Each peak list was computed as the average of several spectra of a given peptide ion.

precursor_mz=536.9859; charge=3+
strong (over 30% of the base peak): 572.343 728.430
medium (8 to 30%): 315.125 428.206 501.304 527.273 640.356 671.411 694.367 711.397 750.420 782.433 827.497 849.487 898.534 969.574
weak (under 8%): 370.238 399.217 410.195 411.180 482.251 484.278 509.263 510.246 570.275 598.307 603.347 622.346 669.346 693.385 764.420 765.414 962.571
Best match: QADIVIAAVGVANLVR, probability 99%
Mods: none | Monoisotopic mass: 1607.9359 Da | Intensity explained: 86%
Fragment annotation: y7 = 728.430; y5 = 572.343; y8 = 827.497; y6 = 671.411; b5 = 527.273; b7 = 711.397; b6 = 640.356; y4 = 501.304; y9 = 898.534; y10 = 969.574; b7-NH3 = 694.367; b8 = 782.433; b4 = 428.206; b3 = 315.125; b5-H2O = 509.263; b5-NH3 = 510.246; b7-H2O = 693.385; b6-H2O = 622.346; int(ADIV) = 399.217; b4-H2O = 410.195; y3-NH3 = 370.238; b4-NH3 = 411.180; b8-H2O = 764.420; y4-NH3 = 484.278; b8-H2O 13C = 765.414

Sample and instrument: Sample source (organism): Zea mays. Spectra were acquired by CID fragmentation.